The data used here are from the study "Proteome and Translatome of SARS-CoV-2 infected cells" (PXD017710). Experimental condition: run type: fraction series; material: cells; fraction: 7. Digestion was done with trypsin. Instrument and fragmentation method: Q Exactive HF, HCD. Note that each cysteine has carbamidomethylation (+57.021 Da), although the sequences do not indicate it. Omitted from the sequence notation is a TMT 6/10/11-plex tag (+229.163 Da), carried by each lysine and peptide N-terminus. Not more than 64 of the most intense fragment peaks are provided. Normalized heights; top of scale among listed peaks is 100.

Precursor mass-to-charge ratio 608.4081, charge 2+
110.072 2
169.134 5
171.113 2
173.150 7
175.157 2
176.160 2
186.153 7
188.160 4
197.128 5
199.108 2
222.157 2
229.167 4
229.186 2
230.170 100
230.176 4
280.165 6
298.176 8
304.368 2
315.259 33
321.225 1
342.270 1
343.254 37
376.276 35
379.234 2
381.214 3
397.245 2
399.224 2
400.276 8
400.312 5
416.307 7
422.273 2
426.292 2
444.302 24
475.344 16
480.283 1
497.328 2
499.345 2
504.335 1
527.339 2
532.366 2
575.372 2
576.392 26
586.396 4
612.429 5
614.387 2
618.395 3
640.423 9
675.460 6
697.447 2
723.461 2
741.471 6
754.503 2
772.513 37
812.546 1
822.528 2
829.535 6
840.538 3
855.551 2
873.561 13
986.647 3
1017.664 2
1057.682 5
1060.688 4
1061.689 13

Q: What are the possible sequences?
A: ITPVTVK - 0.99

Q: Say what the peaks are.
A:
- 169.134: internal PV-28
- 171.113: internal TP-28
- 197.128: internal PV
- 199.108: internal TP
- 230.170: tag ion
- 280.165: internal TPV-18
- 298.176: internal TPV
- 315.259: a1
- 343.254: b1
- 376.276: y1
- 397.245: internal PVTV
- 399.224: internal TPVT
- 416.307: a2
- 426.292: b2-18
- 444.302: b2
- 475.344: y2
- 576.392: y3
- 612.429: a4
- 640.423: b4
- 675.460: y4
- 723.461: b5-18
- 741.471: b5
- 754.503: y5-18
- 772.513: y5
- 812.546: a6
- 822.528: b6-18
- 840.538: b6
- 855.551: y6-18
- 873.561: y6

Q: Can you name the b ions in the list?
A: b1, b2, b4, b5 and b6.